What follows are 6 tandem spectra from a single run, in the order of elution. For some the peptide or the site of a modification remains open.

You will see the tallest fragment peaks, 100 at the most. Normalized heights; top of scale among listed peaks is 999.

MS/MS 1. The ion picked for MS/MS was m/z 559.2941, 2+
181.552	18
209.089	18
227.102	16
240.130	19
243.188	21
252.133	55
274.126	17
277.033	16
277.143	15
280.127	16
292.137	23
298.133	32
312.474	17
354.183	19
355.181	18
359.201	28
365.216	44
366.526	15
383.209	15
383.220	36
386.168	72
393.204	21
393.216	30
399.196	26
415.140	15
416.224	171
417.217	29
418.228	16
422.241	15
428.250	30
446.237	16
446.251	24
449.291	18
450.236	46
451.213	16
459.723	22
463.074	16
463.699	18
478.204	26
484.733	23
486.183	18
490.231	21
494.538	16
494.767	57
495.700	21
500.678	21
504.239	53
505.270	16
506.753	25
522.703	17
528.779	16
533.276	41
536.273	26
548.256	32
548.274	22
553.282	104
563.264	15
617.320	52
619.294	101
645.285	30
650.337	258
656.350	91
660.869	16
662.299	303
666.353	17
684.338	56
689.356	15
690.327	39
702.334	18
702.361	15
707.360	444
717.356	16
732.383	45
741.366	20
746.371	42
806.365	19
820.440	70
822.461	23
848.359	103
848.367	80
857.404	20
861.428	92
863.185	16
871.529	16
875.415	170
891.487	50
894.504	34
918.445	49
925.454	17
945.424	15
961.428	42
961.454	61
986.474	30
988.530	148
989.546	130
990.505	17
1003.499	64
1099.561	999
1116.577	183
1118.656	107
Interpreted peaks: 707.360 -> y7; 650.337 -> y6; 416.224 -> y4; 988.530 -> y10; 553.282 -> y5; 820.440 -> y8; 494.767 -> y10++; 684.338 -> b7-H2O; 891.487 -> y9; 450.236 -> b5-H2O; 690.327 -> y7-NH3; 393.216 -> b4-H2O; 359.201 -> y3; 399.196 -> y4-NH3; 292.137 -> int(GPH); 741.366 -> b8-H2O; 354.183 -> y7++; 209.089 -> b2-H2O; 925.454 -> b10-H2O; 227.102 -> b2; 446.237 -> y9++; 280.127 -> b3-H2O; 277.143 -> y5++; 689.356 -> y7-H2O; 702.361 -> b7
Candidate: EPALGPHGPSR
Posterior probability: 99%

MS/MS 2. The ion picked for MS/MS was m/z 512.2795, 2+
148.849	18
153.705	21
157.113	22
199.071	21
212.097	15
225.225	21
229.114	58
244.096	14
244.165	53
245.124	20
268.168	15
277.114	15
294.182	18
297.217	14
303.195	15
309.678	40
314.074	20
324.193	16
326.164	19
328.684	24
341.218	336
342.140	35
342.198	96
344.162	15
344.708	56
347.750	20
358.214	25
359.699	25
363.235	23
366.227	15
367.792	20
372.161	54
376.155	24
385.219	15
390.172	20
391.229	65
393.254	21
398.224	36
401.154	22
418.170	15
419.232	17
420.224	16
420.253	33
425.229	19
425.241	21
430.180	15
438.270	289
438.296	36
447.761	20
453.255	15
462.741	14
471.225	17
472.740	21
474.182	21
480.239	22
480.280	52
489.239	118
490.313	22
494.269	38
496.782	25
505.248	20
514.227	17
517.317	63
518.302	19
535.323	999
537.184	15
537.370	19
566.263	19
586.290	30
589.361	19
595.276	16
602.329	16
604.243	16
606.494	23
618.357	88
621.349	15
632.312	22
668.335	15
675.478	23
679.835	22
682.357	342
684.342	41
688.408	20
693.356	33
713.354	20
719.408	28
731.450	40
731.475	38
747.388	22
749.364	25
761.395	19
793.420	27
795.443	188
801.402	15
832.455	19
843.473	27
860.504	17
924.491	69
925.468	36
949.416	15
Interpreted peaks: 535.323 -> y5; 682.357 -> y6; 341.218 -> y3; 438.270 -> y4; 795.443 -> y7; 489.239 -> b4; 342.198 -> b3; 618.357 -> y6-CH4SO; 924.491 -> y8; 244.165 -> y2; 480.280 -> parent-CH4SO++; 398.224 -> y7++; 586.290 -> b5; 425.241 -> b4-CH4SO; 518.302 -> y5-NH3; 471.225 -> b4-H2O; 324.193 -> b3-H2O; 366.227 -> y7-CH4SO++; 268.168 -> y5++; 462.741 -> y8++
Candidate: VEIM[Oxidation]PPPPK
Posterior probability: 90%
Lower-ranked matches: EVLPQYFK (5%)

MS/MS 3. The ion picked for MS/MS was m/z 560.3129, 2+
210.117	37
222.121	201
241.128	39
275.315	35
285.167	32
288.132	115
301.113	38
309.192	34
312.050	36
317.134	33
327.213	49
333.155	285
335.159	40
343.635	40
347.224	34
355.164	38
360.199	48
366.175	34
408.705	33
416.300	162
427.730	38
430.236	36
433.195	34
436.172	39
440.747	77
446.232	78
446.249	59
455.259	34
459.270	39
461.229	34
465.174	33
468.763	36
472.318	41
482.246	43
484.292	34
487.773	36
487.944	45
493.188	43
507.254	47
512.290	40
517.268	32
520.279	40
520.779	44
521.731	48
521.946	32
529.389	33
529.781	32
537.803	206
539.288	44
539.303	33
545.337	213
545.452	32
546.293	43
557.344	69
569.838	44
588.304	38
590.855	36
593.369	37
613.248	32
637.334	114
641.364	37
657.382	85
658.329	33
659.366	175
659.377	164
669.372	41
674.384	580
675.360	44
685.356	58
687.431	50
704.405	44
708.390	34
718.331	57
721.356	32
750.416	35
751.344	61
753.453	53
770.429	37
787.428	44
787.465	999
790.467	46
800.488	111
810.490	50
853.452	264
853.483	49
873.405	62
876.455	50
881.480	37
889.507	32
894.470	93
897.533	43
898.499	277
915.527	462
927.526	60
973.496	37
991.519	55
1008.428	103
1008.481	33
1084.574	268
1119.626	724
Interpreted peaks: 787.465 -> y7; 674.384 -> y6; 915.527 -> y8; 333.155 -> b3; 898.499 -> y8-NH3; 446.232 -> b4; 897.533 -> y8-H2O; 588.304 -> b6; 770.429 -> y7-NH3; 973.496 -> b9; 517.268 -> b5
Candidate: GFQIAAEKQK
Posterior probability: 98%

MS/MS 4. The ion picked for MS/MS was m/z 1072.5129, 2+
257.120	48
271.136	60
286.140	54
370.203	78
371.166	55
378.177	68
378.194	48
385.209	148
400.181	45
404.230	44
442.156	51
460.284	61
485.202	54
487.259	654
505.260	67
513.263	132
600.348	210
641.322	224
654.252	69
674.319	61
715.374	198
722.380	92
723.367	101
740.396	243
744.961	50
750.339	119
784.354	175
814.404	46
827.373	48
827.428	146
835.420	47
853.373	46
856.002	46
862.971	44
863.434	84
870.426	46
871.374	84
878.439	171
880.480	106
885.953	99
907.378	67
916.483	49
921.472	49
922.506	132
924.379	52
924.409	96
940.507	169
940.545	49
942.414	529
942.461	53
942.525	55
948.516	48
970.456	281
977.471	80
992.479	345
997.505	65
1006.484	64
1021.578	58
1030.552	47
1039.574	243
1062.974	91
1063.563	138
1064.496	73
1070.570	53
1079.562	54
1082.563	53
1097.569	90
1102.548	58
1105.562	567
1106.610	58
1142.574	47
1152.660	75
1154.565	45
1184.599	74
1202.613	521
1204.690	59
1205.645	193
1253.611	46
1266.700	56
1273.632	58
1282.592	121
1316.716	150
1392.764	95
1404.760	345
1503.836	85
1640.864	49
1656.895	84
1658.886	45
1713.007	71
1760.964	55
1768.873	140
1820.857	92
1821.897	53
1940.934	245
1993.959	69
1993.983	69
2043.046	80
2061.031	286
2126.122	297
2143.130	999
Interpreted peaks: 1105.562 -> y11; 942.414 -> b10; 1202.613 -> y12; 992.479 -> y10; 784.354 -> b8; 1768.873 -> b18; 750.339 -> y8; 924.409 -> b10-H2O; 871.374 -> b9; 863.434 -> y9; 1184.599 -> y12-H2O; 654.252 -> b7-NH3; 1273.632 -> y13; 485.202 -> b5; 853.373 -> b9-H2O
Candidate: GPSENGELSAPLELGSMVNGVS
Posterior probability: 90%

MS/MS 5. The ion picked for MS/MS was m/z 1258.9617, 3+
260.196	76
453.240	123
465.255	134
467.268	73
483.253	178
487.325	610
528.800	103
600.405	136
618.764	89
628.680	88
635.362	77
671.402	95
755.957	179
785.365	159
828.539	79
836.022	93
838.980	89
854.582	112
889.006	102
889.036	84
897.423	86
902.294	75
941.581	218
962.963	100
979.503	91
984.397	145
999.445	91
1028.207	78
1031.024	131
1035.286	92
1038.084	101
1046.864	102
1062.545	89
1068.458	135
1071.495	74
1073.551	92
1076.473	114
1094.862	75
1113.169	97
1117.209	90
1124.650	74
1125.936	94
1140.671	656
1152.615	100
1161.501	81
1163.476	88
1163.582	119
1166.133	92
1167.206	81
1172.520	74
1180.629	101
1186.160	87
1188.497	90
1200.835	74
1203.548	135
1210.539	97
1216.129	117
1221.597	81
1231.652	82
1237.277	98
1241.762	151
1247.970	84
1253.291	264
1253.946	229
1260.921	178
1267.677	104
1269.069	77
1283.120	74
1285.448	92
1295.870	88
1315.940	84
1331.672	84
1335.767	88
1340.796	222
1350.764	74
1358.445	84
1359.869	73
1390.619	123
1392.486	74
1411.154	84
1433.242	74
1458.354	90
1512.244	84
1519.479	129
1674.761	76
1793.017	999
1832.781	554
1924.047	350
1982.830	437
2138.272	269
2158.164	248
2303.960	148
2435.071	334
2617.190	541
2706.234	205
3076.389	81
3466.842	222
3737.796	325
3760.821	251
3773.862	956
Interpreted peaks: 1793.017 -> y17; 1140.671 -> y10; 487.325 -> y4; 2617.190 -> b27-H2O; 1982.830 -> b20; 1924.047 -> y18; 2435.071 -> b25; 1253.291 -> parent-NH3+++; 2158.164 -> y20; 1340.796 -> y12; 941.581 -> y8; 2706.234 -> b28; 755.957 -> y14++; 483.253 -> b5; 2303.960 -> b24-H2O; 600.405 -> y5; 465.255 -> b5-H2O; 3076.389 -> b31; 260.196 -> y2; 1071.495 -> b11
Candidate: APISNPGM[Oxidation]SEAGNFGGNSFMPANGLTVAQNQVLNLIK
Posterior probability: 80%
Lower-ranked matches: APISNPGMSEAGNFGGNSFM[Oxidation]PANGLTVAQNQVLNLIK (5%); another sequence or form (15%)

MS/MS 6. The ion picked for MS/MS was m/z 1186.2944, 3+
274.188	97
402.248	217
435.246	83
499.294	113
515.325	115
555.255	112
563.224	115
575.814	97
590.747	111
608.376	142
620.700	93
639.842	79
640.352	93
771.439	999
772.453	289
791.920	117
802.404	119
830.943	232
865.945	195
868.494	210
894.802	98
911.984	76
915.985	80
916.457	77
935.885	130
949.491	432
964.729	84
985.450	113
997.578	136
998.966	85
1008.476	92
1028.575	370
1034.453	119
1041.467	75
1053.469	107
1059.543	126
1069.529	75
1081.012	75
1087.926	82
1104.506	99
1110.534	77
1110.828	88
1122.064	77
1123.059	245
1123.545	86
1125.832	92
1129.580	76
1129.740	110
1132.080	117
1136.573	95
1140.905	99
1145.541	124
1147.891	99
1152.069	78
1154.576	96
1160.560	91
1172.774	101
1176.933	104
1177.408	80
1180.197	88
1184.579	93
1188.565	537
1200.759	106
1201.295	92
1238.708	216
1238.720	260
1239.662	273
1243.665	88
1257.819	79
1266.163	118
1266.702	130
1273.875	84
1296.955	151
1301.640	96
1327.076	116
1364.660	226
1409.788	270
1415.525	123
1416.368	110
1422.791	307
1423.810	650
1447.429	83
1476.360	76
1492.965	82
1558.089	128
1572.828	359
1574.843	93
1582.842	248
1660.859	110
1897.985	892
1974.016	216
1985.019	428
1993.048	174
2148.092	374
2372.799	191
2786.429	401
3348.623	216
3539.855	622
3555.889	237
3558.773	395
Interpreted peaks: 771.439 -> b8; 1897.985 -> y17; 949.491 -> y17++; 1985.019 -> y18; 2786.429 -> y25; 2148.092 -> y19; 1028.575 -> y9; 1572.828 -> b15; 1422.791 -> y13; 1409.788 -> b14; 1582.842 -> y14; 402.248 -> y3; 1238.708 -> y11; 868.494 -> b9; 608.376 -> b7; 791.920 -> y14++; 515.325 -> y4; 274.188 -> y2; 1122.064 -> y20-H2O++
Candidate: LPAGGVLYPPPSFLYSPAFC[Carbamidomethyl]PSPLPDTSLLQVR
Posterior probability: 90%

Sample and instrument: Taxon: Homo sapiens. The sample: strain: FreeStyle 293-F; material: cells; treatment: biotinylated GCGR antagonist; dose: 1 µM; time: 10 min. Digestion was done with trypsin.